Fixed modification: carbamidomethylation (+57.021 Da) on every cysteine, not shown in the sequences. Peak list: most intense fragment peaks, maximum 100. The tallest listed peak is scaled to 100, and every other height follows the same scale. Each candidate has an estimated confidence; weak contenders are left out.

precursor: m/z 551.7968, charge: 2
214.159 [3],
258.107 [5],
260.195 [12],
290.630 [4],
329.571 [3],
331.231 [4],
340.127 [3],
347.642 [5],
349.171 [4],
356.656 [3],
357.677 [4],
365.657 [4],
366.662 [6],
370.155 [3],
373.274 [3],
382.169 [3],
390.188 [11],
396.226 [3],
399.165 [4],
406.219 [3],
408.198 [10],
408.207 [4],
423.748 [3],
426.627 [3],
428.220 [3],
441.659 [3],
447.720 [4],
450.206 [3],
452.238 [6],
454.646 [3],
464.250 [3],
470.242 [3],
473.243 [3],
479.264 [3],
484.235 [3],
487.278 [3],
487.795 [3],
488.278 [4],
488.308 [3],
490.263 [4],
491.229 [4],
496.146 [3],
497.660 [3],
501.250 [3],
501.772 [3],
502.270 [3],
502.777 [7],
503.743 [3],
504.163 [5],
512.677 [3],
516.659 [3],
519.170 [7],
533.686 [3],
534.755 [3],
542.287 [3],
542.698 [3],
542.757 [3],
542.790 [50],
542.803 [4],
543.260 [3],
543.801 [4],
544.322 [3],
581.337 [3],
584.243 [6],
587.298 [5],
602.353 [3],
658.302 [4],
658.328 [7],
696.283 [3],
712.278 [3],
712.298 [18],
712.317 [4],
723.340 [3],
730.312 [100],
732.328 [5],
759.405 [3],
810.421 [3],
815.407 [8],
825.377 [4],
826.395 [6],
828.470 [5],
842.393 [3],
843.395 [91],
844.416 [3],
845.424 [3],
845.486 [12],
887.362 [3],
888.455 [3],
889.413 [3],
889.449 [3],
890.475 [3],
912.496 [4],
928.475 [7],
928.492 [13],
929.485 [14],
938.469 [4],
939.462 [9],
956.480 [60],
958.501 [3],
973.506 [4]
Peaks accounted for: 260.195 [y(2)], 373.274 [y(3)], 488.308 [y(4)], 602.353 [y(5)], 845.486 [y(7)], 487.278 [y(8)²⁺], 258.107 [b(2)], 501.250 [b(4)], 730.312 [b(6)], 365.657 [b(6)²⁺], 843.395 [b(7)], 956.480 [b(8)], 828.470 [y(7)-NH3], 712.298 [b(6)-H2O], 356.656 [b(6)-H2O²⁺], 825.377 [b(7)-H2O], 938.469 [b(8)-H2O], 939.462 [b(8)-NH3], 473.243 [a(4)], 542.790 [parent-H2O²⁺]
Match: EQSRNDLLK (99%)
Modifications: none
Formula: C45H79N15O17
Intensity explained: 55%
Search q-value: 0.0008
Protein's organism: Candidatus Lokiarchaeum
Neutral mass: 1101.579 Da
Residues whose order the peaks leave open: S3-R4

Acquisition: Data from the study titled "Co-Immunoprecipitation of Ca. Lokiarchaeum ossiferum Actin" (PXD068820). Sample: Candidatus Lokiarchaeum ossiferum. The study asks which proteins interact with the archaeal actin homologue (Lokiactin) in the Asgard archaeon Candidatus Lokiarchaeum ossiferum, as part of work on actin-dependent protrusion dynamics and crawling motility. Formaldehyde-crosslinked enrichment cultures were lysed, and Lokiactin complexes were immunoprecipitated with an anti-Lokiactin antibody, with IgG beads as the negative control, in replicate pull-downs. The enzyme used for digestion was trypsin. Mass spectrometer used: timsTOF HT.